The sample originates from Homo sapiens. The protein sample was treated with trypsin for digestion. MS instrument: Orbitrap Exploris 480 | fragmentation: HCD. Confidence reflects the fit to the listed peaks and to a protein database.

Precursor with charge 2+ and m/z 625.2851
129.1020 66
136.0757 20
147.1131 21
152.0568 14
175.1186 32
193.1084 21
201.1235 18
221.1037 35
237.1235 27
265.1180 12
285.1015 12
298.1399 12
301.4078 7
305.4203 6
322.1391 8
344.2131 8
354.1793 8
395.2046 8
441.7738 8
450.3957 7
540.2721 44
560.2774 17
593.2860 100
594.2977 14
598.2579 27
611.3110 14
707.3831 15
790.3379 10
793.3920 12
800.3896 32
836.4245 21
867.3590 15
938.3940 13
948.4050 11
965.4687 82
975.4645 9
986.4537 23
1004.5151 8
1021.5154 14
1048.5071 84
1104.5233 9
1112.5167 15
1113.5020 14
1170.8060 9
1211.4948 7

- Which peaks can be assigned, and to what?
  136.0757 immonium Y
175.1186 y1
221.1037 b2-CH4SO
285.1015 b2
395.2046 y3
593.2860 precursor-CH4SO(2+)
594.2977 y5
707.3831 y6
836.4245 y7
965.4687 y8
1048.5071 y9-CH4SO

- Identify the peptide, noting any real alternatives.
  HM[Oxidation]EELAQGYR (99%)

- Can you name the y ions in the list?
  y1, y3, y5, y6, y7 and y8.

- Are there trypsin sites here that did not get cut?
  Missed cleavages: none.

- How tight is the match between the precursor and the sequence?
  The mass error is -0.1 ppm, as the calculated m/z is 625.2851.